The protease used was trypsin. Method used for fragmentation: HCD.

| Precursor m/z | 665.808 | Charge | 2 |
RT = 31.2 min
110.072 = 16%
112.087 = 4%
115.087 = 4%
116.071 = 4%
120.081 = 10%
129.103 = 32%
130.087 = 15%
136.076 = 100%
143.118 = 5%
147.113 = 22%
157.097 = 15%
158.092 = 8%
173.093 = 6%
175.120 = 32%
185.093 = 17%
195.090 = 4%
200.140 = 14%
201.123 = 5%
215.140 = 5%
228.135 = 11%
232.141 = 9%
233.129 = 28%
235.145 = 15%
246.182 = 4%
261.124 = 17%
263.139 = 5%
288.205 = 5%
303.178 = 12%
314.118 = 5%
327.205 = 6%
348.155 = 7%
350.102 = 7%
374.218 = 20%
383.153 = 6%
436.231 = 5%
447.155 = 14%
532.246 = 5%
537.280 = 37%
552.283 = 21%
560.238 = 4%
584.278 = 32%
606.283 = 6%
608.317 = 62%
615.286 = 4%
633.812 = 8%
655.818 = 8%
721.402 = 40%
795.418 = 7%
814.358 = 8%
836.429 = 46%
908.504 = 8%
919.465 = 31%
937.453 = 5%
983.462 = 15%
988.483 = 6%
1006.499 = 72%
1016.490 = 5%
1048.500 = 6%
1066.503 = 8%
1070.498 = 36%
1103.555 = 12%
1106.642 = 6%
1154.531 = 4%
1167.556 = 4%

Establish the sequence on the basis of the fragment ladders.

The precursor m/z of 665.808 at charge 2+ translates to a neutral mass of 1329.601 Da.

The y-ion series, read from the C-terminus, with a start of 19.018 (water plus a proton):
y1 175.120: +156.102 = R
y2 232.141: +57.021 = G
y3 303.178: +71.037 = A
y4 374.218: +71.040 = A
y5 537.280: +163.062 = Y
y6 608.317: +71.037 = A
y7 721.402: +113.085 = L/I
y8 836.429: +115.027 = D
y9 983.462: +147.033 = M(+15.99)
y10 1070.498: +87.036 = S
y11 1167.556: +97.058 = P
Going from the last y ion to the whole peptide (MH+): 163.05 = Y

b-ion series, N-terminus onward, starting at 1.007 (a proton):
b2 261.124: +260.117 = tentatively L/I + M(+15.99), or P + Y, order unknown
b3 348.155: +87.031 = S

It matches YPSM[Oxidation]DLAYAAGR, which is 1329.602 Da by calculation. These steps cannot tell L from I.

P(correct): 99%
Annotation:
ion	m/z
imm(R-17)	112.087
imm(Y)	136.076
internal-PS-28	157.097
y(1)-17	158.092
y(1)	175.120
internal-PS	185.093
y(2)	232.141
a(2)	233.129
b(2)	261.124
y(3)	303.178
b(3)	348.155
internal-SM[Oxidation]D	350.102
y(4)	374.218
internal-PSM[Oxidation]D	447.155
y(5)	537.280
y(11)-64^2+	552.283
internal-PSM[Oxidation]DL	560.238
y(11)^2+	584.278
y(6)	608.317
prec-64^2+	633.812
y(7)	721.402
y(8)	836.429
y(9)-64	919.465
y(9)	983.462
y(10)-64	1006.499
y(10)	1070.498
y(11)-64	1103.555
y(11)	1167.556